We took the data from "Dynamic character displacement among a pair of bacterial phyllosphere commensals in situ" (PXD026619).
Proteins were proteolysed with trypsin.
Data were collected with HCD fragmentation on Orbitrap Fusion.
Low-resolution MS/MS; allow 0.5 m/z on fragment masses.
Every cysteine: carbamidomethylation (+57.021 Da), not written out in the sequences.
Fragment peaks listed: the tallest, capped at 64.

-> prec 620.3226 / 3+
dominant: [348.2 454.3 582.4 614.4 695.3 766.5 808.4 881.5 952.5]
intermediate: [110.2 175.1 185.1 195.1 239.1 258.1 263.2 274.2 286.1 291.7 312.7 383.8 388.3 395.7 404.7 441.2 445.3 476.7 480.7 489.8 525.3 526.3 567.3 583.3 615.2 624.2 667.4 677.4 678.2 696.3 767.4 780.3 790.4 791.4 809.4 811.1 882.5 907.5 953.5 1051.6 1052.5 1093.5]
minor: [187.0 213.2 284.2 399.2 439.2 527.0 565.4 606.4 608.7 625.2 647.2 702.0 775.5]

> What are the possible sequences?
HTAEQGALVADALGHNVR
Match probability: 99%

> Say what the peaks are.
175.1	y1
274.2	y2
388.3	y3
525.3	y4
263.2	y4 2+
582.4	y5
291.7	y5 2+
766.5	y7
383.8	y7 2+
881.5	y8
441.2	y8 2+
952.5	y9
476.7	y9 2+
1051.6	y10
775.5	y15 2+
811.1	y16 2+
239.1	b2
439.2	b4
567.3	b5
284.2	b5 2+
624.2	b6
312.7	b6 2+
808.4	b8
404.7	b8 2+
907.5	b9
454.3	b9 2+
489.8	b10 2+
1093.5	b11
702.0	y14-H2O 2+
790.4	b8-H2O
445.3	b9-H2O 2+
480.7	b10-H2O 2+
780.3	a8
348.2	b7 2+ or y6 2+
677.4	y6-H2O or b7-H2O
695.3	b7 or y6
614.4	precursor-H2O 3+
583.3	y5 M+1
625.2	b6 M+1
767.4	y7 M+1
809.4	b8 M+1
882.5	y8 M+1
953.5	y9 M+1
1052.5	y10 M+1

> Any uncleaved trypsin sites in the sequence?
Count: 0.

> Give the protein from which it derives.
2-oxoglutarate dehydrogenase E1 component (HKX05_14810, A0A7Y7UR48, Sphingomonas sanguinis), residues 957 to 974; number of other genes with the same peptide: 3.

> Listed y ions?
y1, y2, y3, y4, y5, y7, y8, y9, y10, y15 and y16.